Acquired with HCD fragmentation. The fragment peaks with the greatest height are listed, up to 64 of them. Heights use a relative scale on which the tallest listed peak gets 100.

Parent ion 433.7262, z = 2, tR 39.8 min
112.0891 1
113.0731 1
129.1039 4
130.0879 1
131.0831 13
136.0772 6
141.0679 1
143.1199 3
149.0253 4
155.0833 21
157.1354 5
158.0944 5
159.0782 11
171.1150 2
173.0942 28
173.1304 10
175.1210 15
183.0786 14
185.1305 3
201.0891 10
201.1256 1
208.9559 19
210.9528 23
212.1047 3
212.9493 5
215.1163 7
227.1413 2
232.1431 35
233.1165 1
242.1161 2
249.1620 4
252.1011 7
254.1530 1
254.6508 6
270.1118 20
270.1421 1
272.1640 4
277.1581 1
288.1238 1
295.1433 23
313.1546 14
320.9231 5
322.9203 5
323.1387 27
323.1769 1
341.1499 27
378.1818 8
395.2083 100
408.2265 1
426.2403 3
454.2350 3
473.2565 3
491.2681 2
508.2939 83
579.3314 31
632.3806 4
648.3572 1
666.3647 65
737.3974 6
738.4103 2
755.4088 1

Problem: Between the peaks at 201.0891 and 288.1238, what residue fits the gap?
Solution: The gap amounts to 87.0347; the matching residue is serine (S) at residue mass 87.0320.

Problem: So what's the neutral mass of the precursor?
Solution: First m/z − 1.00728, then × 2: 865.438 Da.

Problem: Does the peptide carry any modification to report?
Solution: None.

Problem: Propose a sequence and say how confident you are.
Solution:
  EASALYGR	0.99

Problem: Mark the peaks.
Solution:
y1 175.12
y2 232.14
y3 395.21
y4 508.29
y4^2 254.65
y5 579.33
y6 666.36
y7 737.40
b2 201.09
b3 288.12
y1-NH3 158.09
y2-NH3 215.12
y3-NH3 378.18
y4-NH3 491.27
y6-H2O 648.36
b2-H2O 183.08
b3-H2O 270.11
b4-H2O 341.15
b5-H2O 454.24
a2 173.09
internal AS-CO 131.08
internal AS-H2O 141.07
internal AL-CO 157.14
internal AS 159.08
internal AL 185.13
internal LY-CO 249.16
internal SAL-H2O 254.15
internal SAL 272.16
internal LY 277.16
imm(R-NH3) 112.09
imm(Y) 136.08

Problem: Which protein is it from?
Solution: Mitochondrial import receptor subunit TOM34 (TOMM34, Q15785), residues 27 to 34.